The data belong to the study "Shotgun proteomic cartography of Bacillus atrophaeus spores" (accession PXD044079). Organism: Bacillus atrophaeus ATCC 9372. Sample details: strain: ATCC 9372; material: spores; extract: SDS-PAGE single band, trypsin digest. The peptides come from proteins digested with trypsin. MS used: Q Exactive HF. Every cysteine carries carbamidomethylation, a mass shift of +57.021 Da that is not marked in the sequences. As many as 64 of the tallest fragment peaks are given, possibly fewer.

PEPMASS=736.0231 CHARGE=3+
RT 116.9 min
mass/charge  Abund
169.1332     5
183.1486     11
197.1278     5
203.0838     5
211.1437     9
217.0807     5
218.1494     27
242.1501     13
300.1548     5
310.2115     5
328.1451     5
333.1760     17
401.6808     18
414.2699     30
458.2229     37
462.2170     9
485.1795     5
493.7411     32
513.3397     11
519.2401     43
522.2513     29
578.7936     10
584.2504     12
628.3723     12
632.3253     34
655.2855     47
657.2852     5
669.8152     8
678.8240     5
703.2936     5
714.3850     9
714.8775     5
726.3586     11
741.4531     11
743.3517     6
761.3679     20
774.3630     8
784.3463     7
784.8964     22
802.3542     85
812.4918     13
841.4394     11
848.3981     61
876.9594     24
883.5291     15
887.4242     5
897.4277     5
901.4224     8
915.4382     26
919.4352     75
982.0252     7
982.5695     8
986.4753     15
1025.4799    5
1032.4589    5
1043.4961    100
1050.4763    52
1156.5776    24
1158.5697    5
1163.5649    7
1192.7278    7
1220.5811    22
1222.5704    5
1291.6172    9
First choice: HSMEVAFLAGLMASELGEDAK, high, 99%
Molecular formula: C95H152N24O32S2
Mass error: +1.3 ppm
Share of listed intensity explained: 77%
Bonds covered: 16 of 20
From protein: Ribonuclease Y (rny, A0ABN3Z8I5)
Residues whose order the peaks leave open: H1-E4, A20-K21
Labelled peaks: 218.1494 y2; 333.1760 y3; 462.2170 y4; 519.2401 y5; 632.3253 y6; 761.3679 y7; 848.3981 y8; 919.4352 y9; 1050.4763 y10; 1163.5649 y11; 1220.5811 y12; 1291.6172 y13; 485.1795 b4; 584.2504 b5; 655.2855 b6; 328.1451 b6^2; 802.3542 b7; 401.6808 b7^2; 915.4382 b8; 458.2229 b8^2; 986.4753 b9; 493.7411 b9^2; 1043.4961 b10; 522.2513 b10^2; 1156.5776 b11; 578.7936 b11^2; 743.3517 y7-H2O; 901.4224 y9-H2O; 1032.4589 y10-H2O; 784.3463 b7-H2O; 897.4277 b8-H2O; 1025.4799 b10-H2O; 774.3630 a7; 203.0838 int. MA; 217.0807 int. SE; 242.1501 int. LAG; 300.1548 int. EVA